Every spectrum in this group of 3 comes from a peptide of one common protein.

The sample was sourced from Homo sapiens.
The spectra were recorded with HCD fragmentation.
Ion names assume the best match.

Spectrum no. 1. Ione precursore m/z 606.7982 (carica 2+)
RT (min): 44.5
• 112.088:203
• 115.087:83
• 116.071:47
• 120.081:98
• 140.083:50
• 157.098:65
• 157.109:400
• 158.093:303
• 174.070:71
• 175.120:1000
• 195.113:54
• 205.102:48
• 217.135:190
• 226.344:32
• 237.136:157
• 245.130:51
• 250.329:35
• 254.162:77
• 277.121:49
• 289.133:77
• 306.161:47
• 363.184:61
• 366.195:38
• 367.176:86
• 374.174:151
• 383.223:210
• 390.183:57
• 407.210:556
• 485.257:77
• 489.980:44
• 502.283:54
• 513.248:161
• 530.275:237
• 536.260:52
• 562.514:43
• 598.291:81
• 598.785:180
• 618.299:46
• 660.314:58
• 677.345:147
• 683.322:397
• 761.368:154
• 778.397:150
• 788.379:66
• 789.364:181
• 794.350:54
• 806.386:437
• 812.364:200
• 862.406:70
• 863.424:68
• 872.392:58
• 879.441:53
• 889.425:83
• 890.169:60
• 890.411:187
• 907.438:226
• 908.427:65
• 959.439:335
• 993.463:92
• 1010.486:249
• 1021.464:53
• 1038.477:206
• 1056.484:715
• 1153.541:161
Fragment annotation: 175.120 [y1] | 306.161 [y2] | 407.210 [y3] | 683.322 [y5] | 812.364 [y6] | 959.439 [y7] | 1056.484 [y8] | 254.162 [b2] | 530.275 [b4] | 677.345 [b5] | 806.386 [b6] | 907.438 [b7] | 1038.477 [b8] | 157.109 [y1-H2O] | 158.093 [y1-NH3] | 289.133 [y2-NH3] | 390.183 [y3-NH3] | 794.350 [y6-H2O] | 237.136 [b2-NH3] | 383.223 [b3-H2O] | 513.248 [b4-NH3] | 660.314 [b5-NH3] | 788.379 [b6-H2O] | 789.364 [b6-NH3] | 889.425 [b7-H2O] | 890.411 [b7-NH3] | 502.283 [a4] | 778.397 [a6] | 879.441 [a7] | 1010.486 [a8] | 598.291 [p-NH3²⁺] | 217.135 [int PF-CO] | 245.130 [int PF] | 277.121 [int FE] | 374.174 [int PFE] | 112.088 [imm. R-NH3] | 120.081 [imm. F]
Best match: RPFEFETMR
Confidence: 99%

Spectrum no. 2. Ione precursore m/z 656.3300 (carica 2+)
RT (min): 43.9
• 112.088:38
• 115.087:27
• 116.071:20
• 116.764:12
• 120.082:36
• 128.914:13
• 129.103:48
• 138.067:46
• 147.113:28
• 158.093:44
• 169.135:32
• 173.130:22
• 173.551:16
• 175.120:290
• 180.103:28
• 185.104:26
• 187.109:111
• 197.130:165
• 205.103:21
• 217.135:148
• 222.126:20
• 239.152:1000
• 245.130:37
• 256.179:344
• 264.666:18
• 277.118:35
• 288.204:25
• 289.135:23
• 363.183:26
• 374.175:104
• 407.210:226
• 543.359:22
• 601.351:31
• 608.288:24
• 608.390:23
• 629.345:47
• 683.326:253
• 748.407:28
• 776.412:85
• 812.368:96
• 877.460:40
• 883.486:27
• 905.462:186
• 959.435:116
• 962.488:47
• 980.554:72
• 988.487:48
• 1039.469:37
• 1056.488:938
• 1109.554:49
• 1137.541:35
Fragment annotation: 175.120 [y1] | 407.210 [y3] | 683.326 [y5] | 812.368 [y6] | 959.435 [y7] | 1056.488 [y8] | 256.179 [b2] | 629.345 [b5] | 776.412 [b6] | 905.462 [b7] | 1137.541 [b9] | 158.093 [y1-NH3] | 289.135 [y2-NH3] | 1039.469 [y8-NH3] | 239.152 [b2-NH3] | 988.487 [b8-H2O] | 601.351 [a5] | 877.460 [a7] | 1109.554 [a9] | 217.135 [int PF-CO] | 245.130 [int PF] | 277.118 [int FE] | 374.175 [int PFE] | 112.088 [imm. R-NH3] | 120.082 [imm. F]
Best match: VRPFEFETMR
Confidence: 99%

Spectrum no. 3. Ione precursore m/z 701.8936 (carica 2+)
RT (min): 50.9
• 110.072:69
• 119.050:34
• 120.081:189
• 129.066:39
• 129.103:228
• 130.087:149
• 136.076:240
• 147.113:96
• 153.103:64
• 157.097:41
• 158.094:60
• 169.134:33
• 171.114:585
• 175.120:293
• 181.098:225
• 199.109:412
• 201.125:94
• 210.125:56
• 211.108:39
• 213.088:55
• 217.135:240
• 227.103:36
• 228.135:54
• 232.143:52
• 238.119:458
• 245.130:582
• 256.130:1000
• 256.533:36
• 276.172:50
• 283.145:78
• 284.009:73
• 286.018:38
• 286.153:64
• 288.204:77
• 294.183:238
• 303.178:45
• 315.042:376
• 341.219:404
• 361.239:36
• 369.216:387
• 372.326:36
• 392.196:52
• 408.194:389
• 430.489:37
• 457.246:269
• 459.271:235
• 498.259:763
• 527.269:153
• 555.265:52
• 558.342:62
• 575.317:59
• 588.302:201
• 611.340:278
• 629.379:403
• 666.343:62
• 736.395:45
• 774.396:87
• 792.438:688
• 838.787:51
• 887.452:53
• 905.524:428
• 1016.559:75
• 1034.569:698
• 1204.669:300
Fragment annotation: 175.120 [y1] | 303.178 [y2] | 459.271 [y4] | 558.342 [y5] | 629.379 [y6] | 792.438 [y7] | 905.524 [y8] | 1034.569 [y9] | 1204.669 [y11] | 498.259 [b4] | 611.340 [b5] | 158.094 [y1-NH3] | 286.153 [y2-NH3] | 1016.559 [y9-H2O] | 228.135 [int AVG] | 136.076 [imm. Y]
Best match: (+42.01)-RGIEIYAVGVQR
Confidence: 99%

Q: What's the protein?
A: Matrilin-4 (MATN4, O95460).

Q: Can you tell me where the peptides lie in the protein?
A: VRPFEFETMR (45-54), RPFEFETMR (46-54), RGIEIYAVGVQR (164-175).

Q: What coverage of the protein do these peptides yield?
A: Out of 622 residues, 22; that is 4%.